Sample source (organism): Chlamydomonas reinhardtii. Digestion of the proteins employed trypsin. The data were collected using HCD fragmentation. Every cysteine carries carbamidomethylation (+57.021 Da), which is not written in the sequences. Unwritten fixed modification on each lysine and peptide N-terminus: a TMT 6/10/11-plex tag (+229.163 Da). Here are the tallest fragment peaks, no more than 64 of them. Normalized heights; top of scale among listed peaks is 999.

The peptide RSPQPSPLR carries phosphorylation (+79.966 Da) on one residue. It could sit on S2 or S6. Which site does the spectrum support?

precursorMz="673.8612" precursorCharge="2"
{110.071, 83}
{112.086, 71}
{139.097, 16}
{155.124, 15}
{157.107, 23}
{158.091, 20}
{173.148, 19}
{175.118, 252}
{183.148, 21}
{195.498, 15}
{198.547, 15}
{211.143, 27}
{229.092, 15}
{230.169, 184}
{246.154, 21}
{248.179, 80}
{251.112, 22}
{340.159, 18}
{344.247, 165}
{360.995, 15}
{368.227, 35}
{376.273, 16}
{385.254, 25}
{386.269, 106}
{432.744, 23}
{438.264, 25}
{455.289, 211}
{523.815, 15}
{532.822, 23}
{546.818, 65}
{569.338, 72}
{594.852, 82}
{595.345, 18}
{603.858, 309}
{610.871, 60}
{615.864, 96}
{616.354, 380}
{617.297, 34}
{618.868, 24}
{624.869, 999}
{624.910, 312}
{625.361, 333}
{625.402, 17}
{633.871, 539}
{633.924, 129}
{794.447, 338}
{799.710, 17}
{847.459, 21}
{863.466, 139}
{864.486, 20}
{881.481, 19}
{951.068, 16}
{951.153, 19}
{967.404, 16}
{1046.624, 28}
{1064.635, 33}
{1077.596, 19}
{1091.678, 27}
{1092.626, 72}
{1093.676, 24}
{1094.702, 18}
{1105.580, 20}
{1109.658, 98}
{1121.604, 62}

When tested against y5 at 569.338 and y7 at 794.447, the placement at S2 holds and the placement at S6 does not. Site assignment: S2 (RS(+79.97)PQPSPLR).

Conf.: 0.99
Peak identities: 175.118 is y1 +R; 385.254 is y3 +PL; 569.338 is y5 +PS; 794.447 is y7 +PQ; 386.269 is b1 +R; 157.107 is y1-H2O; 158.091 is y1-NH3; 368.227 is y3-NH3; 863.466 is y8-H3PO4; 455.289 is b2-H3PO4; 864.486 is b6-H3PO4; 432.744 is b6-H3PO4^2+; 624.869 is p-H3PO4^2+; 112.086 is R-NH3 immonium; 230.169 is cleaved tag